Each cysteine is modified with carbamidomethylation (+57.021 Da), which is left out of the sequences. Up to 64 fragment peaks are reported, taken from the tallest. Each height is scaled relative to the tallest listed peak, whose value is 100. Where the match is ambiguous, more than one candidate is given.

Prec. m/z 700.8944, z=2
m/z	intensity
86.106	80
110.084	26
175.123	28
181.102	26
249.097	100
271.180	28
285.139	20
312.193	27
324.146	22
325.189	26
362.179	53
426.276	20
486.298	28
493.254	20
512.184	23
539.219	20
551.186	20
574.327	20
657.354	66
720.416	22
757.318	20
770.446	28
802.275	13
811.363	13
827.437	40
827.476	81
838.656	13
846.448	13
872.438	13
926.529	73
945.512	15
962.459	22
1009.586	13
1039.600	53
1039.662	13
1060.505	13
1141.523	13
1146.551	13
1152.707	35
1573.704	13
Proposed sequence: M[Oxidation]TLLVGLGNPTLR, probability 99%
Formula: C61H109N17O18S | Calculated mass: 1399.7857 Da | Share of listed intensity explained: 52% | Backbone bonds with an ion: 8 of 12 | Protein: Peptidyl-tRNA hydrolase (pth, P56077) | Residues: 1-13 | Taxon: Helicobacter pylori | Precursor neutral mass: 1399.774 Da | Residues whose order the peaks leave open: M1-T2, G8-N9, P10-L12
Fragment ions: 175.123 -> y1 | 486.298 -> y4 | 657.354 -> y6 | 770.446 -> y7 | 827.476 -> y8 | 926.529 -> y9 | 1039.600 -> y10 | 1152.707 -> y11 | 249.097 -> b2 | 362.179 -> b3 | 574.327 -> b5 | 271.180 -> y2-NH3 | 312.193 -> internal PTL

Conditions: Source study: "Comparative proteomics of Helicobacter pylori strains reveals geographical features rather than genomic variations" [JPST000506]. The sample: organism: Helicobacter pylori. The digesting enzyme was trypsin.